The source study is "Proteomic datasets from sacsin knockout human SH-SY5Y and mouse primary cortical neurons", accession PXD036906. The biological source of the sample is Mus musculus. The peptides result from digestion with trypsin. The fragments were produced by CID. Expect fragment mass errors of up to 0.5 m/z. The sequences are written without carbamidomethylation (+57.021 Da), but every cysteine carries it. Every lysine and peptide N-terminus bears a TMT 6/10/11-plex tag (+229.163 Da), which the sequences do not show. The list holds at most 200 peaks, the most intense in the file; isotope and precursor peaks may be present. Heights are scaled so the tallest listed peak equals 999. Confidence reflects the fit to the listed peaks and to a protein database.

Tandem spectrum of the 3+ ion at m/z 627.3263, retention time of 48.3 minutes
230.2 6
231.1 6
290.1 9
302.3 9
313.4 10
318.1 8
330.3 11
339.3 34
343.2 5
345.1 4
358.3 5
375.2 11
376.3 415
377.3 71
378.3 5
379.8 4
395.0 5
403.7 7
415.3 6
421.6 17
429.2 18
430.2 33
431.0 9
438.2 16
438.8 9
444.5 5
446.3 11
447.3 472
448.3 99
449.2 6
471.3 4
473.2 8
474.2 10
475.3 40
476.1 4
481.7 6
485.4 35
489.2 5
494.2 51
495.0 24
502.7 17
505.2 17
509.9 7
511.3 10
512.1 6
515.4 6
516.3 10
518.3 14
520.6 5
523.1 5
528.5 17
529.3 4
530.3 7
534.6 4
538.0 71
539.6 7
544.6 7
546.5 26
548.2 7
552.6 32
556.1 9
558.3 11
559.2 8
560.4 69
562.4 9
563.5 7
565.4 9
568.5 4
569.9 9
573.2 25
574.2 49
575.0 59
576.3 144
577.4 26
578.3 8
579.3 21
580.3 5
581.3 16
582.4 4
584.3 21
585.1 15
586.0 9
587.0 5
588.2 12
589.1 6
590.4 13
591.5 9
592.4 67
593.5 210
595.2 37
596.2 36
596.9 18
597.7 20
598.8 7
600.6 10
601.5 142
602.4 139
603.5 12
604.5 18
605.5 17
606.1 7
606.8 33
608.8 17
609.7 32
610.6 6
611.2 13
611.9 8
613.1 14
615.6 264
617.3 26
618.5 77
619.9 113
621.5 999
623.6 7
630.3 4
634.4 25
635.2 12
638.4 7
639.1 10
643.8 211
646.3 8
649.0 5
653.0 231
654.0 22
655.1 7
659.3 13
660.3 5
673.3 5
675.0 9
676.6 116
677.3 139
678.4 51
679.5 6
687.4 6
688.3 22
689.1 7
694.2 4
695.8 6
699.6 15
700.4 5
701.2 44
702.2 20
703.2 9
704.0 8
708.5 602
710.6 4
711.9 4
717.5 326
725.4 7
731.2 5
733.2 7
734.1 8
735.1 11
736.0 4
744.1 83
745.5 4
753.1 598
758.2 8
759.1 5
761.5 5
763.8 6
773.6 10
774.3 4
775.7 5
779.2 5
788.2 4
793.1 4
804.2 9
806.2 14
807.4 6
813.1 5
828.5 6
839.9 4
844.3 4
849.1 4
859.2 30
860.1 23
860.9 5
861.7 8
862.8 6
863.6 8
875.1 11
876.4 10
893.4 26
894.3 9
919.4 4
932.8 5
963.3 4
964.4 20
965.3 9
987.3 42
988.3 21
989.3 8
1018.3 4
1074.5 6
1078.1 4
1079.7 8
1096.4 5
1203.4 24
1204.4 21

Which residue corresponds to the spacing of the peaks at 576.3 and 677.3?
Observed difference: 101.0. Matching residue: threonine (T). Residue mass: 101.0.

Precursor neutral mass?
First m/z − 1.00728, then × 3: 1878.957 Da.

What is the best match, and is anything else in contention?
DDLQGTQSETEAK
P(correct): 99%

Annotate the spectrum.
- 621.5: prec-H2O³⁺
- 708.5: b11-H2O²⁺
- 753.1: b12²⁺
- 447.3: y2
- 376.3: y1
- 717.5: b11²⁺
- 653.0: b10²⁺
- 643.8: b10-H2O²⁺
- 593.5: b9-H2O²⁺
- 576.3: y3
- 677.3: y4
- 448.3: y2+i
- 744.1: b12-H2O²⁺
- 377.3: y1+i
- 494.2: b7²⁺
- 678.4: y4+i
- 701.2: b4
- 987.3: b7
- 339.3: y4²⁺
- 893.4: y6
- 577.4: y3+i
- 573.2: b3
- 1203.4: b9
- 988.3: b7+i
- 1204.4: b9+i
- 702.2: b4+i
- 894.3: y6+i

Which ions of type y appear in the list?
y1, y2, y3, y4 and y6.

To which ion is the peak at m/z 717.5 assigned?
Identity of m/z 717.5: b11²⁺ - the first 11 residues (DDLQGTQSETE), charge 2+.

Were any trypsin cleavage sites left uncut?
No site was missed.